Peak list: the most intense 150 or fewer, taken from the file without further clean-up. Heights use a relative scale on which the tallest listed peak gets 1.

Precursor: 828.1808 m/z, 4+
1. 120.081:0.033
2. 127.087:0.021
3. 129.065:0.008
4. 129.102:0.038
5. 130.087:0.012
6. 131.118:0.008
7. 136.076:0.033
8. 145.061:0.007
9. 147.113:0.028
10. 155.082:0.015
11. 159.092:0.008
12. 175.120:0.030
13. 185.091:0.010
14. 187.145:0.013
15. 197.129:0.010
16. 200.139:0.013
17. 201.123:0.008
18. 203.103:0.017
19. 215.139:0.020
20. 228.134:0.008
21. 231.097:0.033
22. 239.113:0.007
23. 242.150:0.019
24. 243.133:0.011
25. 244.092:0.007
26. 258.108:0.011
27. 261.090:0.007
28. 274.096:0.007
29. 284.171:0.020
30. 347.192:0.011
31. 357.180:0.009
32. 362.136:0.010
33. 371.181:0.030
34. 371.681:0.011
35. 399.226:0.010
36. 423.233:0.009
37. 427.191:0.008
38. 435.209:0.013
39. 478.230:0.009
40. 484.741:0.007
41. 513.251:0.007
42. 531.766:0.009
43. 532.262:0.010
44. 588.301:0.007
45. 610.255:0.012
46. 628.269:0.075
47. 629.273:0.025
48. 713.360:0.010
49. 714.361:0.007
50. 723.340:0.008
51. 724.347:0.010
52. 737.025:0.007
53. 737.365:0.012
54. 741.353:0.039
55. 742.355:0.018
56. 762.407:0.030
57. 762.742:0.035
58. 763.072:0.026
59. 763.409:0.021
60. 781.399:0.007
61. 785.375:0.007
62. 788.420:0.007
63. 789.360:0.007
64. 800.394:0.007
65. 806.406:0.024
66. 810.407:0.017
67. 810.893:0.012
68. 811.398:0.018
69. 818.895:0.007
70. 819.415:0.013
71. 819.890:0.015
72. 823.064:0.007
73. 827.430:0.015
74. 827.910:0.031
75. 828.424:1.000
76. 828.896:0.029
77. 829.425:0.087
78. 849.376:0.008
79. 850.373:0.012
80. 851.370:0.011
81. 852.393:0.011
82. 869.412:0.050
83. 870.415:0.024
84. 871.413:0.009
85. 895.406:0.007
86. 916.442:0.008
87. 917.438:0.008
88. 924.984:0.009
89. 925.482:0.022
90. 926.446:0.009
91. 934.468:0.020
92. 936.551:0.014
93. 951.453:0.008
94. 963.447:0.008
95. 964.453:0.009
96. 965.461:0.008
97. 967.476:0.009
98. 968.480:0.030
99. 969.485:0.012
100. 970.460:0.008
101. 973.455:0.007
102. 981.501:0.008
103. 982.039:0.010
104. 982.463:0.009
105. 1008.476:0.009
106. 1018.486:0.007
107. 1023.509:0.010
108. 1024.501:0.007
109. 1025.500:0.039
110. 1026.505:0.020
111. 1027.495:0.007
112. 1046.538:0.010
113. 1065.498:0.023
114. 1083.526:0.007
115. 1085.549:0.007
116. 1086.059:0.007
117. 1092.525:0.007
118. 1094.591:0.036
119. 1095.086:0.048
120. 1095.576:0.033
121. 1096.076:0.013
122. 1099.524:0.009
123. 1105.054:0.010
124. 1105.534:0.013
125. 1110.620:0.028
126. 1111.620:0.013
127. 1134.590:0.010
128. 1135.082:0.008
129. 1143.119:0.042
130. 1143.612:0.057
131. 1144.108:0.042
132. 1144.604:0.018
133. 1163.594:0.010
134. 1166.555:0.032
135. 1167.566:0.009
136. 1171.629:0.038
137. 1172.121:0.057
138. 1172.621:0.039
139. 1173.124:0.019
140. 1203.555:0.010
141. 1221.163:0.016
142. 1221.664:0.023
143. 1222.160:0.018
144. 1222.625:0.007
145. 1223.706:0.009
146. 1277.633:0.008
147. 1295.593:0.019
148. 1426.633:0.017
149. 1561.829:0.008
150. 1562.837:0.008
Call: HTSTSNIQVGPPELTSVSNHISSPLELSIHK
Estimated confidence: fairly high
Monoisotopic mass: 3308.7001 Da
Precursor error: -1.8 ppm
Matched intensity: 41%
Neutral mass: 3308.694 Da
Order not shown by the fragments: H1-T2, S3-T4, S5-N6, P12-L14, T15-V17, S18-H20, P24-I29
Matched peaks: internal GP-28 (127.09), y1-18 (129.10), y1-17 (130.09), y1 (147.11), internal GP (155.08), internal SP (185.09), internal LT-28 (187.15), internal LT-18 (197.13), internal NI-28 (200.14), internal IS (201.12), internal LT (215.14), internal NI (228.13), b2 (239.11), internal IQ (242.15), internal EL (243.13), y2 (284.17), b7^2 (371.18), b7^2 iso1 (371.68), b4 (427.19), b8^2 (435.21), b9^2 (484.74), b10^2 (513.25), b6-18 (610.26), b6 (628.27), b6 iso1 (629.27), a7 (713.36), a7 iso1 (714.36), b7-18 (723.34), b7 (741.35), b7 iso1 (742.36), y21^3 (762.41), y21^3 iso1 (762.74), y21^3 iso2 (763.07), y21^3 iso3 (763.41), b8-17 (852.39), b8 (869.41), b8 iso1 (870.42), b8 iso2 (871.41), y17^2 (924.98), y8 (936.55), b9-17 (951.45), b9 (968.48), b9 iso1 (969.49), b10-17 (1008.48), b10 (1025.50), b10 iso1 (1026.51), y20^2 (1094.59), y20^2 iso1 (1095.09), b11-17 (1105.53), y10 (1110.62), y10 iso1 (1111.62), y21-17^2 (1134.59), y21-17^2 iso1 (1135.08), y21^2 (1143.12), y21^2 iso1 (1143.61), y21^2 iso2 (1144.11), y21^2 iso3 (1144.60), y22^2 (1171.63), y22^2 iso1 (1172.12), y22^2 iso2 (1172.62), y22^2 iso3 (1173.12), y23^2 (1221.16), y23^2 iso1 (1221.66), y23^2 iso2 (1222.16), y11 (1223.71), y14 (1561.83), y14 iso1 (1562.84)

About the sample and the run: Sample details: strain: H9c2. Peptides were generated by digestion with trypsin. Ions fragmented via HCD.